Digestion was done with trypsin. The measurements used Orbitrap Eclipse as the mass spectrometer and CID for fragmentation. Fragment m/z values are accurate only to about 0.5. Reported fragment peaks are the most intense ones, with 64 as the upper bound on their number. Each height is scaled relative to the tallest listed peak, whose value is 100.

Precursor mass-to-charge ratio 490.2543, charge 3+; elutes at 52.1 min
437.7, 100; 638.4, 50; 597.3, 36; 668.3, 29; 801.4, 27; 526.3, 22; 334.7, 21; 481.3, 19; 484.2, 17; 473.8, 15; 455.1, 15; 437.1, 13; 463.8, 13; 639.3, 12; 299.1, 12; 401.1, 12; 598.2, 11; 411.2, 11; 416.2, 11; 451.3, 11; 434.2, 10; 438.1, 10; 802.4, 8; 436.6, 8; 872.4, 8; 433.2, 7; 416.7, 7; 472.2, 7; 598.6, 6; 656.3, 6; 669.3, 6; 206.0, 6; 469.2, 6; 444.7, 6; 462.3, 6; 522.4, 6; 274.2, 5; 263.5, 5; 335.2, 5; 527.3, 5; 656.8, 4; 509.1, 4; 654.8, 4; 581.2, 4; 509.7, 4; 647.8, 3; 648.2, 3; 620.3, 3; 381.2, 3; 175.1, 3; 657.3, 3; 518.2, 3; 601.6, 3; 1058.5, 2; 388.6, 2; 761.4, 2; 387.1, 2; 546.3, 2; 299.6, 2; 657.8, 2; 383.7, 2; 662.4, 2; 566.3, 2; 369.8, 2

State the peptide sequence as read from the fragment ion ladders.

The neutral mass is 1467.741 Da for the 3+ precursor at m/z 490.2543.

y series | from C-terminus | start H2O + H+ (19.018):
y1 175.1: +156.1 = R
y2 274.2: +99.1 = V
y3 411.2: +137.0 = H
y4 526.3: +115.1 = D
y5 597.3: +71.0 = A
y6 668.3: +71.0 = A
Final y -> MH+: 800.4 = residues left unassigned

b series (read from the N-terminus; start 1.007, a proton):
b1 434.2: +433.2 = E with the terminal +304.21
b2 581.2: +147.0 = F
b3 638.4: +57.2 = G
b4 801.4: +163.0 = Y
b5 872.4: +71.0 = A
b? 1058.5: +186.1 = possibly W, or A + D, or E + G, or S + V (order not shown)
MH+ - H2O - last b ion: 392.2 = residues left unassigned

The spectrum matches (+304.21)-EFGYAADHVR, whose calculated mass is 1467.743 Da.

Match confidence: 0.99
Peak assignments:
y1 175.1
y2 274.2
y5²⁺ 299.1
y6²⁺ 334.7
b4²⁺ 401.1
y3 411.2
y7²⁺ 416.2
b1 434.2
b5²⁺ 437.1
y8²⁺ 444.7
b6²⁺ 472.2
prec-H2O³⁺ 484.2
y9²⁺ 518.2
y4 526.3
y4 M+1 527.3
b2 581.2
y5 597.3
b3-H2O 620.3
b3 638.4
b3 M+1 639.3
b9²⁺ 647.8
y6 668.3
y6 M+1 669.3
b4 801.4
b4 M+1 802.4
b5 872.4
b7 1058.5